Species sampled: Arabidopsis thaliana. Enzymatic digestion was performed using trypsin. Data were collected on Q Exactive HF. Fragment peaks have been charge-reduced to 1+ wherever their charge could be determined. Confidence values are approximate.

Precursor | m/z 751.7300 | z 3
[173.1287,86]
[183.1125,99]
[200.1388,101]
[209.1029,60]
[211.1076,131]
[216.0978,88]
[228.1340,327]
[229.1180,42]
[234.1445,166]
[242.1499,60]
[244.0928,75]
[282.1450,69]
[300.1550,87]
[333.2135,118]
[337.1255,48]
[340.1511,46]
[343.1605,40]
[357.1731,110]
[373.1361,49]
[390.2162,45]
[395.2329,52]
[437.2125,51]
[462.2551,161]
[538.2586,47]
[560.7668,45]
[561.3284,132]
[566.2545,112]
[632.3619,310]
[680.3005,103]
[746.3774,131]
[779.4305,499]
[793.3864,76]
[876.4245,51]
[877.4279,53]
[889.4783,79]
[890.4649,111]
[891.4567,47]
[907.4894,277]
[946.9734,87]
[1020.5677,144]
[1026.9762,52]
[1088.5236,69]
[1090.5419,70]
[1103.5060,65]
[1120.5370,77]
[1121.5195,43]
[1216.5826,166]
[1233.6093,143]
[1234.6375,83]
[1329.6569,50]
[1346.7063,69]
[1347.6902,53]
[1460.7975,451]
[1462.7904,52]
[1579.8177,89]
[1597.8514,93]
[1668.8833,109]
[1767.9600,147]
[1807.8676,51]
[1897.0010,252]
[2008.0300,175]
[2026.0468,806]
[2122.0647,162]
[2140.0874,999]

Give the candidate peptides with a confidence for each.
INEEVAHPETLLQFAVEVSK
Match confidence: very high, 99%
Also possible: none in contention

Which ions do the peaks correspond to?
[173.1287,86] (n/a)
[183.1125,99] (n/a)
[200.1388,101] (a2)
[209.1029,60] (AH internal)
[211.1076,131] (b2-NH3)
[216.0978,88] (NE-CO internal)
[228.1340,327] (b2)
[229.1180,42] (EV internal)
[234.1445,166] (y2)
[242.1499,60] (LQ internal)
[244.0928,75] (NE internal)
[282.1450,69] (EVA-H2O internal)
[300.1550,87] (EVA internal)
[333.2135,118] (y3)
[337.1255,48] (n/a)
[340.1511,46] (b3-NH3)
[343.1605,40] (n/a)
[357.1731,110] (b3)
[373.1361,49] (NEE internal)
[390.2162,45] (y7^2)
[395.2329,52] (n/a)
[437.2125,51] (b8-NH3^2)
[462.2551,161] (y4)
[538.2586,47] (n/a)
[560.7668,45] (b10^2)
[561.3284,132] (y5)
[566.2545,112] (n/a)
[632.3619,310] (y6)
[680.3005,103] (n/a)
[746.3774,131] (n/a)
[779.4305,499] (y7)
[793.3864,76] (b7)
[876.4245,51] (n/a)
[877.4279,53] (n/a)
[889.4783,79] (y8-H2O)
[890.4649,111] (y8-NH3)
[891.4567,47] (n/a)
[907.4894,277] (y8)
[946.9734,87] (n/a)
[1020.5677,144] (y9)
[1026.9762,52] (n/a)
[1088.5236,69] (n/a)
[1090.5419,70] (n/a)
[1103.5060,65] (b10-NH3)
[1120.5370,77] (b10)
[1121.5195,43] (n/a)
[1216.5826,166] (b11-NH3)
[1233.6093,143] (b11)
[1234.6375,83] (n/a)
[1329.6569,50] (b12-NH3)
[1346.7063,69] (b12)
[1347.6902,53] (n/a)
[1460.7975,451] (y13)
[1462.7904,52] (n/a)
[1579.8177,89] (n/a)
[1597.8514,93] (y14)
[1668.8833,109] (y15)
[1767.9600,147] (y16)
[1807.8676,51] (n/a)
[1897.0010,252] (y17)
[2008.0300,175] (y18-H2O)
[2026.0468,806] (y18)
[2122.0647,162] (y19-H2O)
[2140.0874,999] (y19)

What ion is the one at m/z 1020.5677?
The peak at m/z 1020.5677 is y9: the last 9 residues (LQFAVEVSK), charge 1+.

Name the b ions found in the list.
b2, b3, b7, b10, b11 and b12.

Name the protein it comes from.
MLP-like protein 34 (MLP34, Q9SSK7), residues 287 to 306; it is shared, with other genes numbering 2.

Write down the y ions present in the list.
y2, y3, y4, y5, y6, y7, y8, y9, y13, y14, y15, y16, y17, y18 and y19.